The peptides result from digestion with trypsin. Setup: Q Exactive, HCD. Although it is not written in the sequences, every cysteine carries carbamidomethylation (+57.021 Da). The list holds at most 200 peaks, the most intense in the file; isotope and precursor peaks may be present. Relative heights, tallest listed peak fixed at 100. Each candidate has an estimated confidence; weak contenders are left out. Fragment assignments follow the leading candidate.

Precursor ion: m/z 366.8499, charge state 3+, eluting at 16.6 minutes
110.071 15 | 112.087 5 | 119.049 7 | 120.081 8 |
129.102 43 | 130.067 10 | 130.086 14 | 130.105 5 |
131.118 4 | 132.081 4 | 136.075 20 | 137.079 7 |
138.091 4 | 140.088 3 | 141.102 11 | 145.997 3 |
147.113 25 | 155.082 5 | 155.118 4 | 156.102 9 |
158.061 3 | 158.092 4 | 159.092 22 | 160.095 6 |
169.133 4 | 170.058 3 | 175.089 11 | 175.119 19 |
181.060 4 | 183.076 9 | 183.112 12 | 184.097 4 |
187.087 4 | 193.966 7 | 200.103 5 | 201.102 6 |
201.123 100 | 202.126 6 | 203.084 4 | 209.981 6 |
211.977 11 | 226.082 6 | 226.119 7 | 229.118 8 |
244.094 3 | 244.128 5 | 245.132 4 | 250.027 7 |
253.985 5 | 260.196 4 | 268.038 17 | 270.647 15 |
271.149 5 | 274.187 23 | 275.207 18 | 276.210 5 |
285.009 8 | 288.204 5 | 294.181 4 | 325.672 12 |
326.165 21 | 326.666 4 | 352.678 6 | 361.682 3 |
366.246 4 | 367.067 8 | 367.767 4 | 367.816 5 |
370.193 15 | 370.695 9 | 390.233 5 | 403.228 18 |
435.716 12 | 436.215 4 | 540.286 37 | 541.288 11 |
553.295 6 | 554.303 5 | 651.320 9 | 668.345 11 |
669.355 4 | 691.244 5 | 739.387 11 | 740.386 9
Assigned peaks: {"201.123": "a2", "540.286": "y4", "274.187": "y2", "326.165": "y5-NH3^2", "175.119": "y1", "403.228": "y3", "110.071": "Imm-H", "370.193": "y6^2", "270.647": "y4^2", "435.716": "y7^2", "325.672": "y5-H2O^2", "739.387": "y6", "668.345": "y5", "541.288": "y4+i", "175.089": "int. MA-CO", "370.695": "y6^2+i", "651.320": "y5-NH3", "740.386": "y6+i", "229.118": "b2", "202.126": "a2+i", "200.103": "int. AQ", "271.149": "y4^2+i", "112.087": "Imm-R-NH3", "158.092": "y1-NH3", "436.215": "y7^2+i", "326.666": "y5-NH3^2+i", "245.132": "int. LM", "203.084": "int. MA", "361.682": "y6-NH3^2"}
Call: DLMAQHEVR
P(correct): 99%
Runners-up: none
Modified residues: none
Calculated mass: 1097.5288 Da
Backbone bonds with an ion: 7 of 8
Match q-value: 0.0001
Neutral mass: 1097.528 Da
Order not shown by the fragments: D1-L2